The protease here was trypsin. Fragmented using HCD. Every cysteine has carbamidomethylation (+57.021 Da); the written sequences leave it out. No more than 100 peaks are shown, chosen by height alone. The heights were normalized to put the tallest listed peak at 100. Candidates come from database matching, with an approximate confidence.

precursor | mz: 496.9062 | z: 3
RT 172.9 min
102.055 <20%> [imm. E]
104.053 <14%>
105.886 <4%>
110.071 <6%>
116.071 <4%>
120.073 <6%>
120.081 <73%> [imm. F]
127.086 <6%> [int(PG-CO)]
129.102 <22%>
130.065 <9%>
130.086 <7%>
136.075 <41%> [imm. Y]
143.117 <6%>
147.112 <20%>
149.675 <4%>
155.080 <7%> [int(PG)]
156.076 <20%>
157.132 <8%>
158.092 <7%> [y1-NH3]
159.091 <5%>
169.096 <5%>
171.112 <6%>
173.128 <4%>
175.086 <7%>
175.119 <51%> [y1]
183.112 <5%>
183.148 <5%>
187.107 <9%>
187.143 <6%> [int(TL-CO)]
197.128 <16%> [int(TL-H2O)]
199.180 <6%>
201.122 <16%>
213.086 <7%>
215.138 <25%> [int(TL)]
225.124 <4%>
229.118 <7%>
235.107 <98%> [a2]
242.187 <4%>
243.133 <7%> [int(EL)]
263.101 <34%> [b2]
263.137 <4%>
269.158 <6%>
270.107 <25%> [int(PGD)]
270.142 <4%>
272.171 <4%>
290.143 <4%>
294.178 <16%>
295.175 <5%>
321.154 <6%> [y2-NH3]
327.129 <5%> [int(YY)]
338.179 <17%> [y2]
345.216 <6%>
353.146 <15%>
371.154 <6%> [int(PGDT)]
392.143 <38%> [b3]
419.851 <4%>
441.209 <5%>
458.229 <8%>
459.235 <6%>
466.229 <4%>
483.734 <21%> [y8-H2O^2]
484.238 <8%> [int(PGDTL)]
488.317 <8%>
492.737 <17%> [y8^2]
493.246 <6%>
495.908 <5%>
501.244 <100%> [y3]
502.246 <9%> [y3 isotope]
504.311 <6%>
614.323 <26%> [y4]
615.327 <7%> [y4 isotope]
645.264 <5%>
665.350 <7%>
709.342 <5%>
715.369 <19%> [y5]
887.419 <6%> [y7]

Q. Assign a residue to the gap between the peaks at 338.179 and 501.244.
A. Gap: 163.065 | Match: tyrosine (Y) | Residue mass: 163.063

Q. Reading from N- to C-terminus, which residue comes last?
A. Arginine [R].

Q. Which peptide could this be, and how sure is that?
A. DFELPGDTLYYR - 0.99

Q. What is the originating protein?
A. Zinc finger ZZ-type and EF-hand domain-containing protein 1 (ZZEF1, O43149), residues 2767 to 2778.

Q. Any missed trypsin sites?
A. Count: 0.

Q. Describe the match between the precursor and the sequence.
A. Calculated m/z 496.9050 implies an error of +2.4 ppm.

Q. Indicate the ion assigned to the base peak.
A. m/z 501.244 is identified as y3, representing the last 3 residues (YYR), charge 1+.